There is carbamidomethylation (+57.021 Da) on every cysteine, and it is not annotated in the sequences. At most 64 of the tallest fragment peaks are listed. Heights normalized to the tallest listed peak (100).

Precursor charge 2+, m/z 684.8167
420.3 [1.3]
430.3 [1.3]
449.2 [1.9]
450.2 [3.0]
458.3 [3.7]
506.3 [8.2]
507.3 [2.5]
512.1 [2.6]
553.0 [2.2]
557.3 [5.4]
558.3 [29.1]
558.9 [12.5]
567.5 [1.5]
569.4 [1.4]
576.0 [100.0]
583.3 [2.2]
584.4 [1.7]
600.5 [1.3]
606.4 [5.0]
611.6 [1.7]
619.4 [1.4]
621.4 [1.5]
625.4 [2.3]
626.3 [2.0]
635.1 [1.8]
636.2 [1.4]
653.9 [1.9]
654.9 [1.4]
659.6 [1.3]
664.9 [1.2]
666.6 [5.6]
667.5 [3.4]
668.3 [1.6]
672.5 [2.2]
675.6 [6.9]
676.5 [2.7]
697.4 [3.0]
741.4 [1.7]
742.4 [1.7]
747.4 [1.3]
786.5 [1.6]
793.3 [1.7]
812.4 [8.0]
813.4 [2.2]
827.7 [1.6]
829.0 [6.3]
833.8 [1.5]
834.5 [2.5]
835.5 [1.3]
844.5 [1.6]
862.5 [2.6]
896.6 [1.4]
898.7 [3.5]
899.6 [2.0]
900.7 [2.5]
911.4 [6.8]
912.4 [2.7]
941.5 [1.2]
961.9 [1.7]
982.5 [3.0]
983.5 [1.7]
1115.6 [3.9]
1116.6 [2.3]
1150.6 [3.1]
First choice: FAPAAVDNYNMR
Estimated confidence: almost certain, 99%
Modified residues: none
Elemental formula: C60H89N17O18S
Precursor error: -7.6 ppm
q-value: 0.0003
Protein match: Sulfotransferase (CHLRE_08g359450v5, A0A2K3DGF5)
Protein positions: 356-367
Measured neutral mass: 1367.619 Da
Residues whose order the peaks leave open: F1-A2, P3-A4, Y9-R12
Identified fragments: 583.3 is y4, 697.4 is y5, 812.4 is y6, 911.4 is y7, 982.5 is y8, 1150.6 is y10, 576.0 is y10^2+, 458.3 is b5, 557.3 is b6, 672.5 is b7, 813.4 is y6 M+1, 912.4 is y7 M+1, 983.5 is y8 M+1

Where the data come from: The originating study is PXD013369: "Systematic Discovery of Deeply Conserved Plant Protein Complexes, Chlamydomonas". This one is from Chlamydomonas reinhardtii. Sample details: run type: fraction series; strain: UTEX 2337 (cell wall-less); material: whole cells; extract: nuclear extract (CelLytic PN kit); method: size exclusion fractionation (BioSep-SEC-s4000), Orbitrap Fusion; fraction: 34. The protease here was trypsin. The fragment scans are low resolution (about ±0.5 m/z).